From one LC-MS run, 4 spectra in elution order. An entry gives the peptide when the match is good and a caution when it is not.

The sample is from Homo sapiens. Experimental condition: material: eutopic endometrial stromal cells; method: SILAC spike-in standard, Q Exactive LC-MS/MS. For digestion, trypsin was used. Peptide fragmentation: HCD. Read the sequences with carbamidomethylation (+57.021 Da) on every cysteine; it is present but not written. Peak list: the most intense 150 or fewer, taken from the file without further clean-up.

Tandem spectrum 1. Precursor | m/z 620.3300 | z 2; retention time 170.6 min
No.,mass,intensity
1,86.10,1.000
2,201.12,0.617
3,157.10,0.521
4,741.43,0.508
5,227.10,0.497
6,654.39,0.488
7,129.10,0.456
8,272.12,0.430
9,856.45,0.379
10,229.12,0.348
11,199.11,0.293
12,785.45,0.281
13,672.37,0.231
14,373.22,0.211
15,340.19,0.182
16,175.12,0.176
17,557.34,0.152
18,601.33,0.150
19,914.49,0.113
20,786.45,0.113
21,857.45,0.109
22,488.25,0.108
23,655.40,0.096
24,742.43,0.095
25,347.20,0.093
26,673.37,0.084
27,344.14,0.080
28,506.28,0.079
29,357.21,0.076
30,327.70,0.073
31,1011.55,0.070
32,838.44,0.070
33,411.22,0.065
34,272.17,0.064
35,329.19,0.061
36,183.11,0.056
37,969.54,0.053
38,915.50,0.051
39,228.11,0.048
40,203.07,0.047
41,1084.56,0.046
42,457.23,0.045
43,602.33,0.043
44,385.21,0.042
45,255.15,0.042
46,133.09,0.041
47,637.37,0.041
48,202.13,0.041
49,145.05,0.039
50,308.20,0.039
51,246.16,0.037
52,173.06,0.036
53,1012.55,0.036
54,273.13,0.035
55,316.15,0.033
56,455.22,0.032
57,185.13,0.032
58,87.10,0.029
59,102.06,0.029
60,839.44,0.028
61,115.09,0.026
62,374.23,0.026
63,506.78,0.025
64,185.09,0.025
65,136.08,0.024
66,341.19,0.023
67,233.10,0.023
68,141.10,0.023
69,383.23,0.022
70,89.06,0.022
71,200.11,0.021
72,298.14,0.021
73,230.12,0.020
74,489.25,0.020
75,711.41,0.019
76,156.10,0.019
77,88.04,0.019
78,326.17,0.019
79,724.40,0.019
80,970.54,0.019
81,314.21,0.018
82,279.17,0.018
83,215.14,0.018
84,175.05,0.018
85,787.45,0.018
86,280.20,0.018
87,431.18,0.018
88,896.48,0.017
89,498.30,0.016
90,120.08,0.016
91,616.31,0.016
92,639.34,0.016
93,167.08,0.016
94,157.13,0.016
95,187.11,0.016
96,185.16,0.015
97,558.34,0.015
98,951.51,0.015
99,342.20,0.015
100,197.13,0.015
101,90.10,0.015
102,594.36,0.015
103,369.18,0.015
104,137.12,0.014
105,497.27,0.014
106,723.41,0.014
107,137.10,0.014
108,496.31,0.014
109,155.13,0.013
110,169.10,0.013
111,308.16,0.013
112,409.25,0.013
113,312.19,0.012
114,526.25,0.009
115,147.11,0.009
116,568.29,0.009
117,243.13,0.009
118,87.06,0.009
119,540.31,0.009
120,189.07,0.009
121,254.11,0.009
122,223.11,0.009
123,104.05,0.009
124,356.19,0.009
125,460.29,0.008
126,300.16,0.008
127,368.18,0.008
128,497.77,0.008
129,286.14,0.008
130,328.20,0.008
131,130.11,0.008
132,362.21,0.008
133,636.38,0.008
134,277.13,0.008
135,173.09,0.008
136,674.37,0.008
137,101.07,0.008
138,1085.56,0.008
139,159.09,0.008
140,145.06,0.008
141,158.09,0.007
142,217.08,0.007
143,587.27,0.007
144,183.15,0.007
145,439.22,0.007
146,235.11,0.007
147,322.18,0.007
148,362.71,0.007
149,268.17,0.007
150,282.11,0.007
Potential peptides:
- [Acetyl]-LDIDSPPITAR (high, 99%)
Modifications: acetylation on the N-terminus; Intensity explained: 37%; Bonds covered: 10 of 10; Organism: Homo sapiens
Fragment assignments: imm L/I at 86.10, y7 at 741.43, y6 at 654.39, y8 at 856.45, y1 at 175.12, y5 at 557.34, y8 M+1 at 857.45, y6 M+1 at 655.40, y7 M+1 at 742.43, y3 at 347.20, int DID at 344.14, y6²⁺ at 327.70, y8-H2O at 838.44, y3-H2O at 329.19, y9 at 969.54, y10 at 1084.56, y6-NH3 at 637.37, int PPI at 308.20, y2 at 246.16, int IDS at 316.15, imm L/I M+1 at 87.10, int PITA at 383.23, int IDS-H2O at 298.14, b1 at 156.10, imm D at 88.04, y7-NH3 at 724.40, y9 M+1 at 970.54, y5²⁺ at 279.17, int DIDS at 431.18, y5 M+1 at 558.34, y7-H2O at 723.41, int PPIT at 409.25, a2 at 243.13, y5-NH3 at 540.31, y4 at 460.29, y6²⁺ M+1 at 328.20, y7-H2O²⁺ at 362.21, y6-H2O at 636.38, y10 M+1 at 1085.56, y1-NH3 at 158.09, y7-H2O²⁺ M+1 at 362.71

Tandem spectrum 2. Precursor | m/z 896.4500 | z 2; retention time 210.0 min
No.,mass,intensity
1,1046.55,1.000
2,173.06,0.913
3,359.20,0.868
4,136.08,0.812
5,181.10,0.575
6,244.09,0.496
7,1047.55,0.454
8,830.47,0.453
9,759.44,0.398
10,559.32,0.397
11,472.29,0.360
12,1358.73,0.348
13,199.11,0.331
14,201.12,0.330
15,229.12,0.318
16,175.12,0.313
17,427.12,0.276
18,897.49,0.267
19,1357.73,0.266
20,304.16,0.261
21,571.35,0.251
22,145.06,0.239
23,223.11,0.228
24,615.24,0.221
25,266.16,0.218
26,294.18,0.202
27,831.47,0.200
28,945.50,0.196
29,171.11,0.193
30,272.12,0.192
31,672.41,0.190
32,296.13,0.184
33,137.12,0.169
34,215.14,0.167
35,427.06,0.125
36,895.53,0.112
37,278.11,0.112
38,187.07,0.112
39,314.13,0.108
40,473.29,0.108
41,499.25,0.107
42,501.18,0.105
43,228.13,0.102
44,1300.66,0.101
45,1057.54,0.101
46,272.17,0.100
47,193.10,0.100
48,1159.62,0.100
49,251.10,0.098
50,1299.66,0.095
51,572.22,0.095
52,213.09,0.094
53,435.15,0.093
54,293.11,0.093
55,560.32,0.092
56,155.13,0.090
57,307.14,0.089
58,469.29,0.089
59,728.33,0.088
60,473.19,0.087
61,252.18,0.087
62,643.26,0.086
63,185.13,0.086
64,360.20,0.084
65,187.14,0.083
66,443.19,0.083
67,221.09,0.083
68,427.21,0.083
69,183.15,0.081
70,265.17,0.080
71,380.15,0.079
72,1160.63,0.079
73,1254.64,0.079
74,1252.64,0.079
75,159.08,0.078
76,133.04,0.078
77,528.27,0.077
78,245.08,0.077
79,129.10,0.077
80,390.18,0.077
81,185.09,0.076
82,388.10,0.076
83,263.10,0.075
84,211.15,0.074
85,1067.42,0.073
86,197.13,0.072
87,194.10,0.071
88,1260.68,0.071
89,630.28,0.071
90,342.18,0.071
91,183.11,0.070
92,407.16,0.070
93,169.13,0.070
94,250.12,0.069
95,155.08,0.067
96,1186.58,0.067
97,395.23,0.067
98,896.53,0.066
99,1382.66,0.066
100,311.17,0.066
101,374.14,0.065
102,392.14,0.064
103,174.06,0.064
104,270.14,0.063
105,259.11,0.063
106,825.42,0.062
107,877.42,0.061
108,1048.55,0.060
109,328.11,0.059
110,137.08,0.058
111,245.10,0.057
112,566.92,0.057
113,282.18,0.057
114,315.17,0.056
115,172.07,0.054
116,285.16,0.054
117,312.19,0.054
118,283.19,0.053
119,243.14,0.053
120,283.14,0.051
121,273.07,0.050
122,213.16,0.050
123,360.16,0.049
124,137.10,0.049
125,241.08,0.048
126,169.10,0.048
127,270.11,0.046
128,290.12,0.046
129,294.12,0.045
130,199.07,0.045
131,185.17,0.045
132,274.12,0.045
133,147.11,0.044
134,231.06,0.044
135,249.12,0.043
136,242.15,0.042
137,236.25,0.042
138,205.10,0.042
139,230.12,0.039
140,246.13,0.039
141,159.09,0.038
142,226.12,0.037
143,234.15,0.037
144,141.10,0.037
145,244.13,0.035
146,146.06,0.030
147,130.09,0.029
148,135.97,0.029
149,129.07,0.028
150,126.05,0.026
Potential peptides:
- [Carbamyl]-EFDPTITDASLSLPSR (fairly high, 90%)
Modifications: carbamylation on the N-terminus; Intensity explained: 41%; Bonds covered: 12 of 15; Organism: Homo sapiens
Fragment assignments: y10 at 1046.55, b1 at 173.06, y3 at 359.20, y10 M+1 at 1047.55, y8 at 830.47, y7 at 759.44, y5 at 559.32, y4 at 472.29, y13 M+1 at 1358.73, y1 at 175.12, y13 at 1357.73, a1 at 145.06, b5-H2O at 615.24, int PTI-H2O at 294.18, y8 M+1 at 831.47, y9 at 945.50, y6 at 672.41, int DPT-H2O at 296.13, int DPT at 314.13, y4 M+1 at 473.29, b3 at 435.15, y5 M+1 at 560.32, b6-H2O at 728.33, y3 M+1 at 360.20, y12 at 1260.68, y3-NH3 at 342.18, a3 at 407.16, b1 M+1 at 174.06, y10 M+2 at 1048.55, int PTI at 312.19, int FDP at 360.16, a1 M+1 at 146.06

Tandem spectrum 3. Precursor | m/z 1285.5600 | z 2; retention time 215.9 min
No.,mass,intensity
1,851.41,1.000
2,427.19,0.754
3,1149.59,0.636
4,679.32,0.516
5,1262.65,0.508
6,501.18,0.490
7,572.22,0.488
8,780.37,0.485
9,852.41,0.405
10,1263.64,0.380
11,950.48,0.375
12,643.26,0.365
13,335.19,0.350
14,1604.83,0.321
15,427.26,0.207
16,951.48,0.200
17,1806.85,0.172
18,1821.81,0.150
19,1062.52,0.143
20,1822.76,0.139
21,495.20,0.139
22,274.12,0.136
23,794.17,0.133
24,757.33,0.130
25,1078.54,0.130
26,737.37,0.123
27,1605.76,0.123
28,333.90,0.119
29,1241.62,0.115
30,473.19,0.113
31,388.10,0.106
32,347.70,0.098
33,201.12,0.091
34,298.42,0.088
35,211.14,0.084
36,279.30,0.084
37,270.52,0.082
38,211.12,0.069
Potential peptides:
- NDDDSSEAMNDILAQVATNTETSK with an M+1 precursor (low, 50%)
- N[Deamidated]DDDSSEAMNDILAQVATNTETSK (very low, 35%)
- NDDDSSEAMN[Deamidated]DILAQVATNTETSK (very low, 5%)
Organism: Homo sapiens
Fragment assignments, assuming the first: y8 at 851.41, y11 at 1149.59, y6 at 679.32, y12 at 1262.65, y7 at 780.37, y8 M+1 at 852.41, y12 M+1 at 1263.64, y9 at 950.48, y3 at 335.19, y15 at 1604.83, y9 M+1 at 951.48, y10 at 1078.54, y14-NH3²⁺ at 737.37

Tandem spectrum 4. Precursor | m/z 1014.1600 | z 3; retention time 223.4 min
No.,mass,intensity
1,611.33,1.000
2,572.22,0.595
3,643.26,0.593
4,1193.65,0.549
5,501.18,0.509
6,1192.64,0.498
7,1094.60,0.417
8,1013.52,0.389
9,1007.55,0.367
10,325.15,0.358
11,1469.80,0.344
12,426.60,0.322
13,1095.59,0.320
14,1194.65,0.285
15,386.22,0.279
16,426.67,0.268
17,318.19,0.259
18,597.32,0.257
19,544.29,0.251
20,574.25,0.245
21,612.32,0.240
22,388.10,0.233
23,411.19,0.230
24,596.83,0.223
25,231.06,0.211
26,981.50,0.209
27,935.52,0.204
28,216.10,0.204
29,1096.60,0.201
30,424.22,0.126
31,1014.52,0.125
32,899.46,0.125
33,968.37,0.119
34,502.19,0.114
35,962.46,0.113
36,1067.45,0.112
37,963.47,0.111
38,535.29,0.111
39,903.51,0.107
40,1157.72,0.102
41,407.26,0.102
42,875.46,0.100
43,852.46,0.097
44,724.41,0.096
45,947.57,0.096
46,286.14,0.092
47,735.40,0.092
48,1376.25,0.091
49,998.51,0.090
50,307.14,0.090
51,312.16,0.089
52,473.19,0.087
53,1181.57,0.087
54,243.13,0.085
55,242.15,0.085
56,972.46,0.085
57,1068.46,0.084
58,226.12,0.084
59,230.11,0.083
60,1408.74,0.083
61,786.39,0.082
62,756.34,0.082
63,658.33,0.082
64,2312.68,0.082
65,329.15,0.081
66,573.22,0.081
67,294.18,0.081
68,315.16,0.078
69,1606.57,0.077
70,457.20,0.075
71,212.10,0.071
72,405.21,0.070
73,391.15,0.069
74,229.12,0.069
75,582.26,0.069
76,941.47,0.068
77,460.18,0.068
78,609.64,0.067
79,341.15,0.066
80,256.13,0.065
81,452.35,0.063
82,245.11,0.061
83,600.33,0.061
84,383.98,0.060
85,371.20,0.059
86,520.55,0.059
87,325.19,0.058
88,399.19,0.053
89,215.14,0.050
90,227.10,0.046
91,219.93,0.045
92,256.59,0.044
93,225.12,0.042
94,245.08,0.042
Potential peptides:
- VADPVDSSNLDTCGSISQVIEQLPQPNR with an M+1 precursor (medium, 70%)
- VADPVDSSN[Deamidated]LDTCGSISQVIEQLPQPNR (very low, 15%)
Organism: Homo sapiens
Fragment assignments, assuming the first: y5 at 611.33, y10 at 1193.65, y9 at 1094.60, y10 M+1 at 1194.65, y3 at 386.22, y5 M+1 at 612.32, y8 at 981.50, y7 at 852.46, y6 at 724.41, b3 at 286.14, int DPV at 312.16, y12 at 1408.74, int SNL at 315.16, int PVDS at 399.19